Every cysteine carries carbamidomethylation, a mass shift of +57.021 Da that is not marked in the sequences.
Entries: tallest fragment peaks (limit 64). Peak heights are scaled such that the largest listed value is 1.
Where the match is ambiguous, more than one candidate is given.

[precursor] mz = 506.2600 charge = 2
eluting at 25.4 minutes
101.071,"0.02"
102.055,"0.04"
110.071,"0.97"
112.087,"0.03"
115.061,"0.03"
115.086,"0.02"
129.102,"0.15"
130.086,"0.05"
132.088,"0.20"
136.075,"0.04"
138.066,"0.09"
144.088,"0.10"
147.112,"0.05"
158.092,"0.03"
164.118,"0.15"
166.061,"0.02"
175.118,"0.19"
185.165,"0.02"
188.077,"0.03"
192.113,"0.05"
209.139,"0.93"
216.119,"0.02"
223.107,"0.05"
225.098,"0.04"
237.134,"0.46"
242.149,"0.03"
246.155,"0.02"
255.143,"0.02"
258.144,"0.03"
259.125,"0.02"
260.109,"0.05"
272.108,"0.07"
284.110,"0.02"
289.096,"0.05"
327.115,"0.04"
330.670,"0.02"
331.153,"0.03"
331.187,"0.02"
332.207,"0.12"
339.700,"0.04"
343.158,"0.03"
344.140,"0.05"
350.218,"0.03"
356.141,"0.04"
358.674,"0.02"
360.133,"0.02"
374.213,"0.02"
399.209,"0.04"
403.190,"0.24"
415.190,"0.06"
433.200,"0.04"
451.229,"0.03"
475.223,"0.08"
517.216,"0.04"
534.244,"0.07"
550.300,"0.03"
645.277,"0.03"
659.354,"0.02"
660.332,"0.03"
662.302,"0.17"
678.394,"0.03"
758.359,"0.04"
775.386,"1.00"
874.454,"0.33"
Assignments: y(1) +R 175.12 | y(2) +A 246.16 | y(3) +Q 374.21 | y(4) +C 534.24 | y(5) +Q 662.30 | y(6) +L 775.39 | y(7) +V 874.45 | b(2) +HV 237.13 | b(3) +L 350.22 | y(1)-17 158.09 | y(4)-17 517.22 | y(5)-17 645.28 | y(6)-17 758.36 | b(3)-18 332.21 | a(2) 209.14 | LQ internal 242.15 | QC internal 289.10 | CQA internal 360.13 | imm Q 101.07 | imm H 110.07 | imm R-17 112.09
First choice: HVLQCQAR
Assignment confidence: 0.99
Mods: only the fixed ones | Chemical formula: C41H70N16O12S | Calculated mass: 1010.5080 Da | Share of listed intensity explained: 67% | Bond coverage: 7 of 7 | Protein match: Intercellular adhesion molecule 3 (ICAM3, P32942) | Observed mass: 1010.505 Da | Residues whose order the peaks leave open: none

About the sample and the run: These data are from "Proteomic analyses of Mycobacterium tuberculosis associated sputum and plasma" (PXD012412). The study's record names Mycobacterium tuberculosis and Homo sapiens. Proteomic survey of sputum and blood plasma from people with active tuberculosis, latent tuberculosis and healthy individuals, aiming to find biomarkers that distinguish infection outcomes. Sample conditions: extract: FASP tryptic digest. Enzyme: trypsin. Recorded with HCD fragmentation (instrument: Q Exactive).